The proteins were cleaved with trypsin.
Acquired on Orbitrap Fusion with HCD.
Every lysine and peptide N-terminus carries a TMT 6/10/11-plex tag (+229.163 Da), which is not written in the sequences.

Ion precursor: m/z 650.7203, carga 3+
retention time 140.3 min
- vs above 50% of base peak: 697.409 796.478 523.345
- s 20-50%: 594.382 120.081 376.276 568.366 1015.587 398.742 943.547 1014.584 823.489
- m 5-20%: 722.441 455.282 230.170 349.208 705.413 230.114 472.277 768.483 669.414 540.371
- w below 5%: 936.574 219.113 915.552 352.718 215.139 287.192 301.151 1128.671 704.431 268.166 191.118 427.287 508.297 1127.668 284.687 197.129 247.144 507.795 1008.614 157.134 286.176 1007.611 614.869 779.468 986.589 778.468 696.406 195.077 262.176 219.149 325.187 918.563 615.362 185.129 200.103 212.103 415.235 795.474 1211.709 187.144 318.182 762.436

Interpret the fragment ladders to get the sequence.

Precursor (3+) at m/z 650.7203: neutral mass 1949.139 Da.

y series, C-terminal residue first, counted from water plus a proton (19.018):
y1 376.276: +357.258 = K(+229.16)
y2 523.345: +147.069 = F
y3 594.382: +71.037 = A
y4 722.441: +128.059 = Q
y5 823.489: +101.048 = T
y6 936.574: +113.085 = L/I
y7 1007.611: +71.037 = A
MH+ exceeds the last y ion by 942.54, corresponding to an open gap

The b ladder begins at 1.007 (a proton) and is read from the N-terminus:
b1 287.192: +286.185 = G with the terminal +229.16
b3 455.282: +168.090 = a gap, perhaps A + P
b4 568.366: +113.084 = L/I
b5 697.409: +129.043 = E
b6 796.478: +99.069 = V
b7 943.547: +147.069 = F
b8 1014.584: +71.037 = A
b9 1127.668: +113.084 = L/I

From these steps alone: G{168.090}LEVFALTQAFK. L = Leu or Ile.

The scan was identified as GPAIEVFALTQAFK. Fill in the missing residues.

The gap of 168.090 is PA, calculated 168.090.
Its calculated mass is 1949.139 Da, and the precursor gives 1949.139.

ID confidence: very high, 99%
Fragment annotation: 697.409 b5, 796.478 b6, 523.345 y2, 594.382 y3, 120.081 Imm-F, 376.276 y1, 568.366 b4, 1015.587 b8 13C, 943.547 b7, 1014.584 b8, 823.489 y5, 722.441 y4, 455.282 b3, 230.170 cleaved tag, 705.413 y4-NH3, 230.114 internal-TQ, 768.483 a6, 669.414 a5, 540.371 a4, 936.574 y6, 219.113 internal-FA, 915.552 a7, 215.139 internal-LT, 287.192 b1, 301.151 internal-TQA, 1128.671 b9 13C, 704.431 y4-H2O, 268.166 internal-ALT-H2O, 191.118 internal-FA-CO, 427.287 a3, 1127.668 b9, 197.129 internal-LT-H2O, 247.144 internal-VF, 1008.614 y7 13C, 157.134 internal-AI-CO, 286.176 internal-ALT, 1007.611 y7, 986.589 a8, 778.468 b6-H2O, 262.176 y2++, 219.149 internal-VF-CO, 918.563 y6-H2O, 185.129 internal-AI, 200.103 internal-QA, 212.103 internal-TQ-H2O, 187.144 internal-LT-CO, 318.182 internal-VFA